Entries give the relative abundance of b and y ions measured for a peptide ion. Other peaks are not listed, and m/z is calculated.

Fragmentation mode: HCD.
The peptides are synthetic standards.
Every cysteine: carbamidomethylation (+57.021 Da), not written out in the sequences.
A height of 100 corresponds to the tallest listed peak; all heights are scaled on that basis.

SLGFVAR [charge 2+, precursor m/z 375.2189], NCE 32
(175.1190 14) = y1
(201.1234 10) = b2
(246.1561 4) = y2
(258.1448 3) = b3
(345.2245 10) = y3
(492.2929 9) = y4
(549.3143 100) = y5
(662.3984 2) = y6

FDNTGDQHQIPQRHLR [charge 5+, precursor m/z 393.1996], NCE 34
(175.1190 55) = y1
(263.1026 19) = b2
(269.4963 4) = y6+++
(288.2030 8) = y2
(291.1852 4) = y4++
(355.2144 8) = y5++
(395.5635 19) = y9+++
(403.7408 100) = y6++
(425.2619 13) = y3
(460.2829 33) = y7++
(476.5920 4) = y11+++
(495.5992 7) = y12+++
(524.3121 54) = y8++
(592.8416 41) = y9++
(656.8709 4) = y10++

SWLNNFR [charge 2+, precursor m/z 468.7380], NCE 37
(175.1190 15) = y1
(274.1186 30) = b2
(322.1874 6) = y2
(436.2303 8) = y3
(550.2732 41) = y4
(663.3573 100) = y5
(849.4366 2) = y6

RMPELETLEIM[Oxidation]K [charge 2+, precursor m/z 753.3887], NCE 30
(147.1128 21) = y1
(288.1489 5) = b2
(294.1482 42) = y2
(407.2323 21) = y3
(429.2129 5) = b7++
(485.7549 5) = b8++
(514.2442 5) = b4
(550.2762 21) = b9++
(627.3283 5) = b5
(756.3709 16) = b6
(857.4186 21) = b7
(970.5026 21) = b8
(1099.5452 100) = b9
(1212.6293 47) = b10
(1359.6647 11) = b11

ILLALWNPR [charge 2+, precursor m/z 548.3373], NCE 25
(227.1754 67) = b2
(272.1717 7) = y2
(340.2595 20) = b3
(343.1927 7) = y5++
(378.7112 1) = y6++
(386.2146 13) = y3
(411.2966 24) = b4
(435.2532 19) = y7++
(491.7953 4) = y8++
(524.3807 8) = b5
(572.2939 52) = y4
(685.3780 44) = y5
(710.4600 2) = b6
(756.4152 62) = y6
(824.5029 1) = b7
(869.4992 100) = y7
(982.5833 10) = y8

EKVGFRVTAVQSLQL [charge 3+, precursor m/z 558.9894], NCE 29
(132.1019 95) = y1
(258.1448 9) = b2
(260.1605 49) = y2
(357.2133 11) = b3
(373.2445 7) = y3
(414.2347 5) = b4
(460.2766 5) = y4
(494.7823 15) = b9++
(544.3166 39) = b10++
(608.3458 64) = b11++
(651.8619 100) = b12++
(659.8775 8) = y12++
(687.4036 11) = y6
(708.4039 30) = b13++
(772.4332 28) = b14++
(859.4883 8) = y8
(958.5568 7) = y9
(988.5574 5) = b9
(1087.6259 15) = b10
(1215.6844 8) = b11

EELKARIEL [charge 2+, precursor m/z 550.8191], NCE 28
(132.1019 7) = y1
(259.0925 60) = b2
(261.1445 3) = y2
(364.2085 4) = b6++
(365.2345 19) = y6++
(372.1765 10) = b3
(374.2286 3) = y3
(420.7505 6) = b7++
(421.7766 94) = y7++
(485.2718 76) = b8++
(486.2979 23) = y8++
(500.2715 2) = b4
(530.3297 22) = y4
(571.3086 3) = b5
(601.3668 100) = y5
(727.4097 5) = b6
(729.4617 66) = y6
(840.4938 6) = b7
(842.5458 43) = y7
(969.5364 5) = b8
(971.5884 2) = y8

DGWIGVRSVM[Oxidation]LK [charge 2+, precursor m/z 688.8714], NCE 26
(147.1128 10) = y1
(260.1969 10) = y2
(359.1350 30) = b3
(509.8075 10) = y9++
(631.3579 100) = y11++
(905.5237 30) = y8
(1018.6078 10) = y9
(1117.5459 20) = b10
(1230.6300 10) = b11

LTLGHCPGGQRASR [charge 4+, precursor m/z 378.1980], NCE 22
(215.1390 13) = b2
(276.8193 2) = y8+++
(330.1629 2) = y9+++
(366.1990 2) = y7++
(375.8492 30) = y10+++
(394.8564 37) = y11+++
(414.7254 31) = y8++
(432.5510 90) = y12+++
(466.2336 100) = y13+++
(494.7407 28) = y9++
(563.2701 6) = y10++
(591.7809 35) = y11++

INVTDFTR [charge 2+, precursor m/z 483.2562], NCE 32
(175.1190 9) = y1
(228.1343 66) = b2
(276.1666 4) = y2
(327.2027 5) = b3
(423.2350 35) = y3
(538.2620 43) = y4
(639.3097 100) = y5
(738.3781 90) = y6
(852.4210 76) = y7